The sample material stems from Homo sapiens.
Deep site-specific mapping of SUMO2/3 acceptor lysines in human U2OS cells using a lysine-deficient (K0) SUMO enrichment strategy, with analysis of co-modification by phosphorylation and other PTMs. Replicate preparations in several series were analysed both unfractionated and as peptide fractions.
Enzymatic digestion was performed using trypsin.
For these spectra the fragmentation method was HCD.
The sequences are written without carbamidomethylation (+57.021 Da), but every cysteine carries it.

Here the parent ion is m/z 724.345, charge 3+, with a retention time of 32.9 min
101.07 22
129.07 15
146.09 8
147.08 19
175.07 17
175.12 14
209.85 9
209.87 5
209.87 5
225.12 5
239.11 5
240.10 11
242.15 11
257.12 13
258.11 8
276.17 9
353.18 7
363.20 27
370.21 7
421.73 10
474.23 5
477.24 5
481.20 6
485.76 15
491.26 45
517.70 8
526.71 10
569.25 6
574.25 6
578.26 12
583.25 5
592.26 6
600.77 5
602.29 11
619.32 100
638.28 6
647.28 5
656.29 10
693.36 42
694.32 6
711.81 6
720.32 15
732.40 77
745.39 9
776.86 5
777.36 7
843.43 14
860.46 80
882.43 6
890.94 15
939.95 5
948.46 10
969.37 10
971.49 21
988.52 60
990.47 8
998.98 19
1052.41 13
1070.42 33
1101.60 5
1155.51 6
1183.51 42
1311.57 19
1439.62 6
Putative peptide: SSTDFRDCTLQQLQQSTR (99%)
Mods: only the fixed ones
Chemical formula: C87H143N29O34S
Monoisotopic mass: 2170.0073 Da
Explained intensity: 83%
Cleavages seen: 14 of 17
Observed mass: 2170.013 Da
Order taken from the database: F5-R6, D7-C8
Annotation:
101.07 22 Imm-Q
129.07 15 unassigned
146.09 8 unassigned
147.08 19 a2
175.07 17 b2
175.12 14 y1
209.85 9 unassigned
209.87 5 unassigned
209.87 5 unassigned
225.12 5 unassigned
239.11 5 unassigned
240.10 11 unassigned
242.15 11 internal LQ
257.12 13 internal QQ
258.11 8 b3-H2O
276.17 9 y2
353.18 7 unassigned
363.20 27 y3
370.21 7 internal LQQ
421.73 10 y7-H2O^2+
474.23 5 y4-NH3
477.24 5 unassigned
481.20 6 unassigned
485.76 15 y8-H2O^2+
491.26 45 y4
517.70 8 unassigned
526.71 10 b9-H2O^2+
569.25 6 unassigned
574.25 6 unassigned
578.26 12 unassigned
583.25 5 b10-H2O^2+
592.26 6 b10^2+
600.77 5 unassigned
602.29 11 y5-NH3
619.32 100 y5
638.28 6 unassigned
647.28 5 b11-H2O^2+
656.29 10 b11^2+
693.36 42 unassigned
694.32 6 b6
711.81 6 b12-NH3^2+
720.32 15 b12^2+
732.40 77 y6
745.39 9 unassigned
776.86 5 b13^2+
777.36 7 b13^2+ 13C
843.43 14 y7-NH3
860.46 80 y7
882.43 6 y14-NH3^2+
890.94 15 y14^2+
939.95 5 y15-NH3^2+
948.46 10 y15^2+
969.37 10 b8
971.49 21 y8-NH3
988.52 60 y8
990.47 8 y16-NH3^2+
998.98 19 y16^2+
1052.41 13 b9-H2O
1070.42 33 b9
1101.60 5 y9
1155.51 6 a10
1183.51 42 b10
1311.57 19 b11
1439.62 6 b12